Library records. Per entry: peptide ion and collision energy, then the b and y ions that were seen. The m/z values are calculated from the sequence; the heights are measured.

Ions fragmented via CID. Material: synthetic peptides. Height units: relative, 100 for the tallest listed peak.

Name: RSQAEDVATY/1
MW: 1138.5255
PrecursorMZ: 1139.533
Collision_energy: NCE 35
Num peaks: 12
354.1660 21 y3
443.2361 4 b4
453.2344 53 y4
568.2613 1 y5
687.3057 42 b6
697.3039 2 y6
768.3410 6 y7
786.3741 25 b7
857.4112 1 b8
896.3996 2 y8
958.4589 100 b9
983.4316 1 y9

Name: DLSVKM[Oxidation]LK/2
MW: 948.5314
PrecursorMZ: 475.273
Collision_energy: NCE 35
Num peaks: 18
147.1128 3 y1
229.1183 16 b2
260.1969 3 y2
268.1673 1 y4++
272.1605 1 b5++
316.1503 8 b3
317.7014 2 y5++
361.2175 82 y6++
407.2323 11 y3
415.2187 2 b4
417.7595 100 y7++
535.3272 31 y4
543.3137 2 b5
634.3956 22 y5
690.3491 3 b6
721.4277 58 y6
803.4332 7 b7
834.5117 1 y7

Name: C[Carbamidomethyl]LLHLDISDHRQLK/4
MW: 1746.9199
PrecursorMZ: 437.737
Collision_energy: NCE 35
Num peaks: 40
147.1128 1 y1
182.1237 1 y4+++
260.1969 1 y2
262.6361 1 b4++
266.1523 1 y6+++
274.1220 3 b2
295.1630 1 y7+++
319.1782 2 b5++
341.2114 100 y5++
371.2000 1 y9+++
376.6916 3 b6++
387.2061 2 b3
388.2554 1 y3
398.7249 1 y6++
402.1975 2 b10+++
408.8947 8 y10+++
433.2336 1 b7++
442.2408 1 y7++
454.2312 1 b11+++
454.5810 1 y11+++
476.7497 2 b8++
492.2757 17 y12+++
496.9174 1 b12+++
498.7829 4 y8++
524.2650 4 b4
529.9704 3 y13+++
534.2631 30 b9++
534.6121 30 b13+++
544.3566 2 y4
556.2964 6 y9++
612.8384 4 y10++
637.3490 1 b5
681.3679 1 y11++
681.4155 1 y5
752.3760 4 b6
794.4519 2 y13++
796.4424 1 y6
801.4145 1 b13++
865.4600 1 b7
952.4921 1 b8

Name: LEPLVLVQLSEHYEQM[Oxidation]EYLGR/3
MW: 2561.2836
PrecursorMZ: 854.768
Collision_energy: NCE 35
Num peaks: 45
243.1339 1 b2
254.6475 1 y4++
340.1867 2 b3
345.2245 4 y3
392.6866 1 y6++
453.2708 2 b4
456.7158 4 y7++
508.2878 5 y4
521.2371 2 y8++
552.3392 3 b5
602.7688 3 y9++
637.3304 4 y5
665.4232 7 b6
671.2982 4 y10++
735.8195 5 y11++
761.4192 5 b13++
764.4916 8 b7
779.3356 19 y12++
784.3658 10 y6
835.8776 15 y13++
889.9698 5 b15++
892.5502 4 b8
899.9069 14 y14++
912.4244 7 y7
949.4411 17 y15++
963.4875 5 b16++
1005.6343 17 b9
1005.9831 17 y16++
1028.0088 12 b17++
1041.4669 3 y8
1055.5173 19 y17++
1092.6664 2 b10
1109.5404 9 b18++
1160.5857 100 y19++
1166.0825 8 b19++
1194.5933 5 b20++
1204.5303 2 y9
1221.7089 3 b11
1341.5892 1 y10
1358.7678 1 b12
1470.6318 1 y11
1521.8312 1 b13
1557.6638 1 y12
1650.8738 2 b14
1778.9324 1 b15

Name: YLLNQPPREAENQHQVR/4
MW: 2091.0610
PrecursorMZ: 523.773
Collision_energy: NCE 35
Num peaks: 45
175.1190 4 y1
223.1260 1 y5+++
261.1403 1 y6+++
270.1561 1 y4++
274.1874 3 y2
277.1547 100 b2
304.1545 1 y7+++
334.1854 2 y5++
390.2387 12 b3
391.2068 10 y6++
402.2459 6 y3
422.8814 1 y10+++
455.2324 17 y11+++
455.7281 4 y7++
487.5833 63 y12+++
491.2467 7 y8++
491.7771 7 b8++
504.2816 6 b4
530.2695 5 y13+++
539.3049 7 y4
555.7679 3 y9++
564.2814 3 b14+++
632.3402 9 b5
639.9904 2 b16+++
643.6732 28 y16+++
656.3383 4 b11++
667.3634 1 y5
682.3449 7 y11++
713.3597 3 b12++
729.3930 3 b6
730.8713 49 y12++
777.3890 1 b13++
781.4064 1 y6
794.9006 8 y13++
826.4457 1 b7
851.9221 4 y14++
908.4641 1 y15++
909.9478 1 b15++
910.4490 1 y7
959.4819 1 b16++
965.0061 1 y16++
981.4861 1 y8
982.5469 1 b8
1110.5287 1 y9
1111.5895 1 b9

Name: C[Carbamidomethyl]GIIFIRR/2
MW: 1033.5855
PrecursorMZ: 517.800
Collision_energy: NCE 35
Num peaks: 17
175.1190 31 y1
218.0594 25 b2
296.1899 3 y4++
331.1435 100 b3
331.2201 100 y2
352.7319 13 y5++
409.2740 6 y6++
437.7847 5 y7++
444.2275 18 b4
444.3041 18 y3
591.2960 31 b5
591.3726 31 y4
704.3800 22 b6
704.4566 22 y5
817.5406 2 y6
860.4811 53 b7
874.5621 1 y7

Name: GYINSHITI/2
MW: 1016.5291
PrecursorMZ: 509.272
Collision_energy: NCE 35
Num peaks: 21
221.0921 33 b2
233.1496 28 y2
242.1499 1 y4++
285.6659 1 y5++
334.1761 24 b3
336.6586 1 b6++
342.6874 1 y6++
346.2336 4 y3
393.2007 10 b7++
399.2294 53 y7++
443.7245 72 b8++
448.2191 7 b4
483.2926 8 y4
535.2511 3 b5
570.3246 19 y5
672.3100 10 b6
684.3675 92 y6
785.3940 48 b7
797.4516 62 y7
886.4418 100 b8
960.5149 1 y8

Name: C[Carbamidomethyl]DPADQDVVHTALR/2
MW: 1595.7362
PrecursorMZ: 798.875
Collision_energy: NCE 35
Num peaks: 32
276.0649 1 b2
288.2030 1 y2
359.2401 2 y3
373.1176 1 b3
398.2454 1 y7++
444.1548 1 b4
460.2878 5 y4
519.7881 2 y9++
559.1817 4 b5
569.2351 1 b10++
577.3016 3 y10++
597.3467 12 y5
612.8202 1 y11++
655.2775 1 b12++
661.3466 100 y12++
687.2403 2 b6
696.4152 9 y6
711.8195 1 b13++
718.8600 1 y13++
795.4835 1 y7
802.2672 1 b7
901.3356 3 b8
910.5105 5 y8
1000.4041 4 b9
1038.5691 10 y9
1137.4629 3 b10
1153.5961 4 y10
1224.6332 1 y11
1238.5106 1 b11
1309.5477 1 b12
1321.6859 3 y12
1422.6318 2 b13

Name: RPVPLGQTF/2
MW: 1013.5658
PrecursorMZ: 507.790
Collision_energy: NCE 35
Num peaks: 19
166.0863 15 y1
225.6448 1 b4++
254.1611 18 b2
267.1339 44 y2
282.1868 1 b5++
310.6976 1 b6++
353.2296 76 b3
374.7269 8 b7++
395.1925 3 y3
425.2507 100 b8++
450.2823 4 b4
452.2140 2 y4
563.3664 19 b5
565.2980 1 y5
620.3879 7 b6
662.3508 62 y6
748.4464 71 b7
761.4192 18 y7
849.4941 35 b8

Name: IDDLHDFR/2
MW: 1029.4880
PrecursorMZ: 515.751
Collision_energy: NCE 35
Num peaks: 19
175.1190 3 y1
229.1183 5 b2
287.6403 11 y4++
322.1874 100 y2
344.1452 31 b3
344.1823 31 y5++
355.1612 1 b6++
401.6957 44 y6++
428.6954 1 b7++
437.2143 18 y3
457.2293 3 b4
459.2092 31 y7++
574.2732 37 y4
594.2882 9 b5
687.3573 11 y5
709.3151 75 b6
802.3842 15 y6
856.3835 2 b7
917.4112 8 y7

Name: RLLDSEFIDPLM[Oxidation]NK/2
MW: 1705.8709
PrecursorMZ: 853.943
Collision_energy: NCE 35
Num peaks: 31
261.1557 1 y2
270.1924 1 b2
383.2765 1 b3
408.1911 3 y3
431.2269 1 b7++
497.2573 2 y8++
498.3035 15 b4
521.2752 3 y4
545.2824 1 b9++
585.3355 2 b5
618.3279 60 y5
650.3508 4 b11++
714.3781 5 b6
719.3502 3 y12++
723.8685 10 b12++
733.3549 12 y6
780.8900 12 b13++
846.4390 4 y7
861.4465 2 b7
974.5306 8 b8
993.5074 2 y8
1089.5575 100 b9
1122.5499 2 y9
1186.6102 1 b10
1209.5820 9 y10
1299.6943 5 b11
1324.6089 1 y11
1437.6930 1 y12
1446.7297 3 b12
1550.7771 2 y13
1560.7727 1 b13

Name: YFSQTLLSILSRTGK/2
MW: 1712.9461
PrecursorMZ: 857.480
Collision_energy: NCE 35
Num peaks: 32
305.1819 8 y3
311.1390 8 b2
398.1711 6 b3
431.2613 2 y8++
461.2831 17 y4
526.2296 6 b4
544.3453 5 y10++
548.3151 54 y5
627.2773 10 b5
658.8984 10 y12++
661.3992 81 y6
702.4145 78 y13++
705.3930 7 b12++
740.3614 12 b6
755.9169 2 b13++
774.4832 45 y7
775.9487 34 y14++
784.4276 7 b14++
861.5153 19 y8
940.4775 5 b8
974.5993 100 y9
1053.5615 3 b9
1087.6833 47 y10
1166.6456 3 b10
1188.7311 40 y11
1253.6776 2 b11
1316.7897 6 y12
1403.8217 15 y13
1409.7787 15 b12
1510.8264 10 b13
1550.8900 1 y14
1567.8479 7 b14